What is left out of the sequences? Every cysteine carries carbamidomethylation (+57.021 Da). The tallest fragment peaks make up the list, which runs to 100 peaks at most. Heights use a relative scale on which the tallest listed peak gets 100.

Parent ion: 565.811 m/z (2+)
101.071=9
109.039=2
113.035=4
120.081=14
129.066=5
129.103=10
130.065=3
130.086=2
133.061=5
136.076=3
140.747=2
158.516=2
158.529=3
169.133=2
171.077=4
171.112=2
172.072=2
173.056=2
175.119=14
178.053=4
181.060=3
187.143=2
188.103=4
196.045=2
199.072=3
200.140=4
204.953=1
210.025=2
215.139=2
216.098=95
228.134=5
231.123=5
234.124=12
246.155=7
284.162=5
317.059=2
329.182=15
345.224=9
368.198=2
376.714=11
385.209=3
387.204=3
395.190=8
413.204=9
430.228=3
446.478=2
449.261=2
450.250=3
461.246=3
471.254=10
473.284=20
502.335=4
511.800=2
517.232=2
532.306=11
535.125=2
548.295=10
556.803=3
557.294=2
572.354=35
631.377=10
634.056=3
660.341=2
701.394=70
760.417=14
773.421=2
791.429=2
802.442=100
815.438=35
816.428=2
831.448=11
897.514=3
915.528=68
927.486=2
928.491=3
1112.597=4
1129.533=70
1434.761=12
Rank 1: TNLTEVQVAR (confidence 0.99)
Modified residues: none
Formula: C47H83N15O17
Explained intensity: 58%
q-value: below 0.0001
Species: Escherichia coli
Measured neutral mass: 1129.607 Da
Explained peaks: {"y1": 175.119, "y2": 246.155, "y3": 345.224, "y4": 473.284, "y5": 572.354, "y6": 701.394, "y7": 802.442, "y8": 915.528, "b2": 216.098, "b3": 329.182, "b4": 430.228, "y8-18": 897.514, "y8-18^2": 449.261, "b2-17": 199.072, "b4-17": 413.204, "a2": 188.103, "prec-18^2": 556.803, "prec-17^2": 557.294, "int. VA": 171.112, "int. LT-28": 187.143, "int. NL-28": 200.140, "int. LT": 215.139, "int. NL": 228.134, "Imm-Q": 101.071}

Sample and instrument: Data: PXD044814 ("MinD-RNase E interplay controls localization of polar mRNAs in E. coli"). The biological material was derived from Escherichia coli. Sample conditions: strain: chi1488 (minicell-producing); material: minicells (cell poles); extract: anti-GFP pull-down of MS2-GFP-bound RNA, on-bead tryptic digest. Digest: trypsin. Note that the instrument was Q Exactive Plus. Charge deconvolution was applied to those fragments whose charge was readable.